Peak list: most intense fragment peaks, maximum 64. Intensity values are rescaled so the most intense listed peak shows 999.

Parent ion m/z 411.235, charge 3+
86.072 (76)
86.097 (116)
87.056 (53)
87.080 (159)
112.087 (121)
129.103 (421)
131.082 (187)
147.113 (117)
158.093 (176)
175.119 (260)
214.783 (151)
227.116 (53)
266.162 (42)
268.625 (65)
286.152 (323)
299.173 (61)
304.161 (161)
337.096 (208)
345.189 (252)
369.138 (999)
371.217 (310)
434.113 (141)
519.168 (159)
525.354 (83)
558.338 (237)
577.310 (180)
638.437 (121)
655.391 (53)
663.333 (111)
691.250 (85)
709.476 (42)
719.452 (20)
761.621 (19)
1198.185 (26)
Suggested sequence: REYKPPGTRK
ID confidence: fairly high
Alternative assignments: none close
Modified residues: none; Elemental formula: C54H90N18O15; Explained intensity: 26%; Bond coverage: 4 of 9; Source protein: Dual specificity tyrosine-phosphorylation-regulated kinase 1A (Dyrk1a, Q61214); Order taken from the database: R1-E2, Y3-K4, P6-R9
Peak labels:
147.113  y1
558.338  y5
655.391  y6
286.152  b2
577.310  b4
129.103  y1-H2O
112.087  Imm-R-NH3

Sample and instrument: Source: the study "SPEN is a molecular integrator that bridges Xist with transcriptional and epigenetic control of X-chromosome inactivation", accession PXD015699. The sample material stems from Mus musculus. Sample details: material: nuclear extract; extract: GFP-trap immunoprecipitate. The protease used was trypsin. Tandem mass spectra were obtained on Q Exactive HF-X by means of HCD fragmentation.